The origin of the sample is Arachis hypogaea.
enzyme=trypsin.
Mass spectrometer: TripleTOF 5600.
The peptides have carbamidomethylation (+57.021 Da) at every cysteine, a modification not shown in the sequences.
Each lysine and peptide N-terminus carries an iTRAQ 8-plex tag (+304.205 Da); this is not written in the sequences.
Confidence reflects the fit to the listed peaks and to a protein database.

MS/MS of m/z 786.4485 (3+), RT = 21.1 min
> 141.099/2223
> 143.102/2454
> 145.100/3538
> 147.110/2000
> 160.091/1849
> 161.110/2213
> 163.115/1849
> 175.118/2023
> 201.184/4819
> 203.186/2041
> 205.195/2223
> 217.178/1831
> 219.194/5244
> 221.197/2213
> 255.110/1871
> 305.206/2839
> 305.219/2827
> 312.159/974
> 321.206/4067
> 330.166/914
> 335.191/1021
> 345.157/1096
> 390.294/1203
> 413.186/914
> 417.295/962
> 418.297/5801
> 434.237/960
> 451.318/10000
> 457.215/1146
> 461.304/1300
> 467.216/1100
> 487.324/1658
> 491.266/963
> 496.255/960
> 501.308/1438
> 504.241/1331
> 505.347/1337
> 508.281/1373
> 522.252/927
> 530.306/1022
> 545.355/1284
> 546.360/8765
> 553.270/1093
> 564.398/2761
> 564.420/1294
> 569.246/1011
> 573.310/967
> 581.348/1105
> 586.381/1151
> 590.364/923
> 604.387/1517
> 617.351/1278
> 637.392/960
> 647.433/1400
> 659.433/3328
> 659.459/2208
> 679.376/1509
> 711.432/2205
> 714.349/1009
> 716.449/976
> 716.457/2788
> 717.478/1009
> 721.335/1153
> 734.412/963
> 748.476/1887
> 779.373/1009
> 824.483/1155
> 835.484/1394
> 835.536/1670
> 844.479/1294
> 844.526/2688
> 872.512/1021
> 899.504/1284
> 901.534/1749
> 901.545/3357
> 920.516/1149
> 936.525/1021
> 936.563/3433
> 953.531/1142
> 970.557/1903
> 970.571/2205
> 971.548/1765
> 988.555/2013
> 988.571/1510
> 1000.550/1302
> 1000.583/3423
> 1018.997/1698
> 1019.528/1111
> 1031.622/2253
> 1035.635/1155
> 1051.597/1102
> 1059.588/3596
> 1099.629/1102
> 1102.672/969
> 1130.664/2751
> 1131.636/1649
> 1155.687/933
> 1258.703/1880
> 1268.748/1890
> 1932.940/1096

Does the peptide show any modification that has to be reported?
Yes, record oxidation on M15.

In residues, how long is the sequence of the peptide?
Peptide length = 17 residues.

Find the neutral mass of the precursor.
2356.324 Da, where the mass equals 3 times (m/z − 1.00728).

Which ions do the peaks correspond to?
451.318 y1, 546.360 b2, 418.297 b1, 936.563 y6-CH4SO, 901.545 b6, 659.433 b3, 716.457 b4, 564.398 y2, 1130.664 b9, 844.526 b5, 711.432 y3, 970.557 b7-H2O, 1258.703 b10, 971.548 b7-NH3, 988.571 b7, 1000.550 y6, 899.504 y5, 1035.635 y7-CH4SO, 1099.629 y7

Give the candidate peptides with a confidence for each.
IQLGQGSAAQVTSTM[+15.9949]LK
Reliability: 99%

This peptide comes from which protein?
Mitochondrial dicarboxylate/tricarboxylate transporter DTC (Ahy_B10g106520, A0A444XBQ4), residues 46 to 62 (not unique: other genes encoding it, 1).

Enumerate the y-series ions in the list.
y1, y2, y3, y5, y6 and y7.